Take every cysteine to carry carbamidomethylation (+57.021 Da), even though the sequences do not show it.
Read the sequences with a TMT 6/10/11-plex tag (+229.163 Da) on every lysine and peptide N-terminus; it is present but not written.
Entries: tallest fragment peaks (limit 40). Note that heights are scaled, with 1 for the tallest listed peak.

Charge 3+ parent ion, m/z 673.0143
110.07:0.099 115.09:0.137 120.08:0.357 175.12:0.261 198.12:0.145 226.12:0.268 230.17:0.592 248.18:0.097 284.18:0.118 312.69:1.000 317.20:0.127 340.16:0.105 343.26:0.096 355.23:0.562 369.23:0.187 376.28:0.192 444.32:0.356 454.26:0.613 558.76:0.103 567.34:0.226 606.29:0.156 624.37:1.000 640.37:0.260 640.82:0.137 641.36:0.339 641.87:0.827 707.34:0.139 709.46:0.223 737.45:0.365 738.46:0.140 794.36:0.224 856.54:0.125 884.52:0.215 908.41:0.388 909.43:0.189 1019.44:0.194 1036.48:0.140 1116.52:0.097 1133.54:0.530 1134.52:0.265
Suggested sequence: SHLGIFPQNSTSETNR
Estimated confidence: 99%
Modifications: only the fixed ones; Monoisotopic mass: 2016.0228 Da; Precursor mass error: -0.8 ppm; Intensity explained: 59%; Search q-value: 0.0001; Observed mass: 2016.021 Da
Ions assigned:
| m/z | ion |
|---|---|
| 312.69 | b4(2+) |
| 624.37 | b4 |
| 454.26 | b2 |
| 230.17 | tag ion |
| 908.41 | y8 |
| 737.45 | b5 |
| 120.08 | immonium F |
| 226.12 | PQ internal |
| 175.12 | y1 |
| 567.34 | b3 |
| 794.36 | y7 |
| 709.46 | a5 |
| 884.52 | b6 |
| 1019.44 | y9-NH3 |
| 369.23 | b5(2+) |
| 606.29 | y5 |
| 198.12 | PQ-CO internal |
| 317.20 | b1 |
| 284.18 | b3(2+) |
| 340.16 | PQN internal |
| 110.07 | immonium H |

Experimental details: Organism: Rattus norvegicus. Recorded for this sample: strain: INS-1E; material: cell lysate; medium: Krebs-Ringer bicarbonate HEPES buffer; multiplexed conditions: high glucose 16.7 mM and low glucose 2.5 mM at 5, 30 and 60 min. The enzyme used for digestion was trypsin. Spectrometer: LTQ Orbitrap Elite.